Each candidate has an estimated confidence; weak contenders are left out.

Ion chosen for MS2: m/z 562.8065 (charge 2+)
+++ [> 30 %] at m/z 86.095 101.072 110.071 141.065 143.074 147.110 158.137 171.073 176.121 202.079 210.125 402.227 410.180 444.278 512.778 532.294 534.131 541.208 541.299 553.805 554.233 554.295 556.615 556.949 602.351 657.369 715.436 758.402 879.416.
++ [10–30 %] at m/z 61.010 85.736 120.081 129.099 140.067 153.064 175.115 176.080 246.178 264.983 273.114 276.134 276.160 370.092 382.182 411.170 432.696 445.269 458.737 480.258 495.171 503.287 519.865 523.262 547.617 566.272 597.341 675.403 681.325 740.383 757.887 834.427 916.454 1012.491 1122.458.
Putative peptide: (carb)-GTAHLGTPTVK (75%)
Neutral mass: 1123.598 Da
Annotated peaks:
| m/z | ion |
|---|---|
| 86.095 | L/I immonium |
| 110.071 | H immonium |
| 129.099 | y1-H2O |
| 147.110 | y1 |
| 202.079 | b2 |
| 246.178 | y2 |
| 273.114 | b3 |
| 382.182 | a4 |
| 410.180 | b4 |
| 444.278 | y4 |
| 512.778 | y10^2+ |
| 523.262 | b5 |
| 553.805 | precursor-H2O^2+ |
| 554.295 | precursor-NH3^2+ |
| 602.351 | y6 |
| 681.325 | b7 |
| 715.436 | y7 |
| 879.416 | b9 |

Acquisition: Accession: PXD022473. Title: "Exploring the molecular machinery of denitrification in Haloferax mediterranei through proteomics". The sample material stems from Haloferax mediterranei ATCC 33500. Experimental condition: strain: R-4 (ATCC 33500); material: membrane fraction (detergent micelles); genotype: wild type; treatment: anaerobic with 50 mM nitrate (denitrifying); time: 6 days anaerobic incubation; medium: 20% salt water with 0.5% yeast extract; extract: Triton X-100 solubilised membrane proteins; method: reversed-phase peptide LC, positive ESI QTOF, Auto MS/MS. Digestion of the proteins employed trypsin. Tandem mass spectra were obtained by CID.